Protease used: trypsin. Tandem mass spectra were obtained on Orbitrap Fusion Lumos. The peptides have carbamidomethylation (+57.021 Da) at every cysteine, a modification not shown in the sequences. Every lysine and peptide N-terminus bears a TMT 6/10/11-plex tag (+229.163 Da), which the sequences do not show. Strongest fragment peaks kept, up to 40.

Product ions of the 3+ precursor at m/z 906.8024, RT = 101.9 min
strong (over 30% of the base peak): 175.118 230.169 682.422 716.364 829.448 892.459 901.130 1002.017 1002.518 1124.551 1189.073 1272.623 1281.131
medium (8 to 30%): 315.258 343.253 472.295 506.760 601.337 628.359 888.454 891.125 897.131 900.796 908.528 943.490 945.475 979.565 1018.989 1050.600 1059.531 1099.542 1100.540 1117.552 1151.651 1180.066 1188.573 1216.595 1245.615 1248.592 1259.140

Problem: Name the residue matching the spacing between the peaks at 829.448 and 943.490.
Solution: With a residue mass of 114.043, asparagine (N) matches the gap of 114.042.

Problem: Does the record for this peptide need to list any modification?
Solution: Nope.

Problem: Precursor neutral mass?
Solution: 2717.385 Da = 3 × (m/z − 1.00728).

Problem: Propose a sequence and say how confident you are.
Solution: LEEDINSSMTNSTAASRPPVTLR 0.99

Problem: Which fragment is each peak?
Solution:
175.118 → y1
682.422 → y6
628.359 → y12++
888.454 → y17++
945.475 → y18++
1002.017 → y19++
1059.531 → y20++
1188.573 → y22++
343.253 → b1
472.295 → b2
601.337 → b3
716.364 → b4
829.448 → b5
943.490 → b6
1117.552 → b8
1248.592 → b9
1018.989 → b17++
908.528 → y8-NH3
979.565 → y9-NH3
1050.600 → y10-NH3
1151.651 → y11-NH3
1180.066 → y22-NH3++
1099.542 → b8-H2O
315.258 → a1
900.796 → precursor-H2O+++
901.130 → precursor-NH3+++
230.169 → whole tag
1002.518 → y19++ M+1
1100.540 → b8-H2O M+1

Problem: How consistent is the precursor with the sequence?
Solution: The error is -0.1 ppm relative to the theoretical m/z of 906.8025.

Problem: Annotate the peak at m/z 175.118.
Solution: The ion y1 gives the peak at m/z 175.118; it corresponds to the last residue (R), charge 1+.

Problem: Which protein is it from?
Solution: K Homology domain-containing protein (PCBP1, A0ABI7ZIP3), residues 79 to 101.

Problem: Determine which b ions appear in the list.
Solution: b1, b2, b3, b4, b5, b6, b8, b9 and b17.